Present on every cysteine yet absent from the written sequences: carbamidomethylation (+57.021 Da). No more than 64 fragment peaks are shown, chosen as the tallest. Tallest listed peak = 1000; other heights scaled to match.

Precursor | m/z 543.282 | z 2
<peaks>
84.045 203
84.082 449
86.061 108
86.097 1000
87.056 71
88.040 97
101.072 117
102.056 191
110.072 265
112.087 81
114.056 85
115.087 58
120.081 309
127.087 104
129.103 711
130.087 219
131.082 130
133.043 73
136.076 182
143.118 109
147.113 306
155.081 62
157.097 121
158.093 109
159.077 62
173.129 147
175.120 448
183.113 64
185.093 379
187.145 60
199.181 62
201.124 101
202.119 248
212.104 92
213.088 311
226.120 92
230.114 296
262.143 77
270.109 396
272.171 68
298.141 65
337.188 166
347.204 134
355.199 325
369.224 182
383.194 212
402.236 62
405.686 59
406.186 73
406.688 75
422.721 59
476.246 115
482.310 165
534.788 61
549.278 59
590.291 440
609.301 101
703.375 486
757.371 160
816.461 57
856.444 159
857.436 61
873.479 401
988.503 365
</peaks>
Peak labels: y1 +R = 175.12; y3 +AT = 347.20; y4 +E = 476.25; y5 +N = 590.29; y6 +I = 703.38; y7 +L = 816.46; y8 +G = 873.48; y9 +D = 988.50; b2 +PD = 213.09; b3 +G = 270.11; b4 +L = 383.19; y1-NH3 = 158.09; y8-NH3 = 856.44; a2 = 185.09; a4 = 355.20; imm(E-H2O) = 84.05; imm(L/I) = 86.10; imm(N) = 87.06; imm(D) = 88.04; imm(E) = 102.06; imm(R-NH3) = 112.09
Leading candidate: PDGLINEATR
How sure: high
Could also be: nothing close
Elemental formula: C45H76N14O17; Theoretical neutral mass: 1084.5513 Da; Bond coverage: 8 of 9; Precursor neutral mass: 1084.549 Da; Order not shown by the fragments: A8-T9

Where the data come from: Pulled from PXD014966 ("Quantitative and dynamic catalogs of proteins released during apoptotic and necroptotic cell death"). Material from Homo sapiens was analysed. The sample: time: 1 h; method: label-free. Proteins were subjected to digestion with trypsin. The method of fragmentation was HCD.